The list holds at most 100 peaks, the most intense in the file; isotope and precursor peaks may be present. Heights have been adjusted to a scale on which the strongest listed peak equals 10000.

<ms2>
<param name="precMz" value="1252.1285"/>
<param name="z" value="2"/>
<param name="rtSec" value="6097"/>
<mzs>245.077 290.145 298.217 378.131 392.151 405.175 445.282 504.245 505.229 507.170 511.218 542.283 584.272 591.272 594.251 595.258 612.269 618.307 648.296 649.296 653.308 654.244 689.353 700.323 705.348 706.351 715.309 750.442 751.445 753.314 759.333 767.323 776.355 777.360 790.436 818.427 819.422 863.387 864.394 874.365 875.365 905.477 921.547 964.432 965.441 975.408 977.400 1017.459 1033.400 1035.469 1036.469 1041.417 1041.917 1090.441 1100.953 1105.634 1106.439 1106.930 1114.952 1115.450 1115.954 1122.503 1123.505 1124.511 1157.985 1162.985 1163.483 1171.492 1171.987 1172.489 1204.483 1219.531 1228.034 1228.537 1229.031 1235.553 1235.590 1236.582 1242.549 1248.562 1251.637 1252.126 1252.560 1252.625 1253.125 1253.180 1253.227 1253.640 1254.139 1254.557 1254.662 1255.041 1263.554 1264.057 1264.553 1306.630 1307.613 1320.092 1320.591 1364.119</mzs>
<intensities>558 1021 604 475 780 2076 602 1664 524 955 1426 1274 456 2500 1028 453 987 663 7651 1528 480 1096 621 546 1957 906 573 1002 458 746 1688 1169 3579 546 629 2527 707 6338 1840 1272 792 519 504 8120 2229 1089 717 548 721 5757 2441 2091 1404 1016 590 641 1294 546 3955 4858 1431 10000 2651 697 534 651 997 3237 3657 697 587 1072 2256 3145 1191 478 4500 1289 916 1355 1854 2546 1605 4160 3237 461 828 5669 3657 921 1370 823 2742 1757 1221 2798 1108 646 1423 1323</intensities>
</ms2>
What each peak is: [(245.077, "b2"), (542.283, "b5"), (705.348, "b6"), (706.351, "b6+i"), (750.442, "y6"), (751.445, "y6+i"), (790.436, "a7"), (818.427, "b7"), (905.477, "b8"), (1105.634, "y10"), (1252.126, "precursor(2+)"), (1252.625, "precursor(2+)+i"), (1253.125, "precursor(2+)+2i")]
Candidate: EDAILYISC[Carbamidomethyl]FDANAGIFETLLK (low) or EDAILYISC[Carbamidomethyl]FDANAGLFETLLK (very low)

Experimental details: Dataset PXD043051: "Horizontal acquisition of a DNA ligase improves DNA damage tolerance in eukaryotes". The sample is from Adineta vaga. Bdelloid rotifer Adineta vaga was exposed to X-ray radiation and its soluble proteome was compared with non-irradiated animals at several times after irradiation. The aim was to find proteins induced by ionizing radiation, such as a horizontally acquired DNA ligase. Recorded for this sample: material: whole animal soluble protein extract. Cleavage enzyme: trypsin. The instrument used was timsTOF Pro.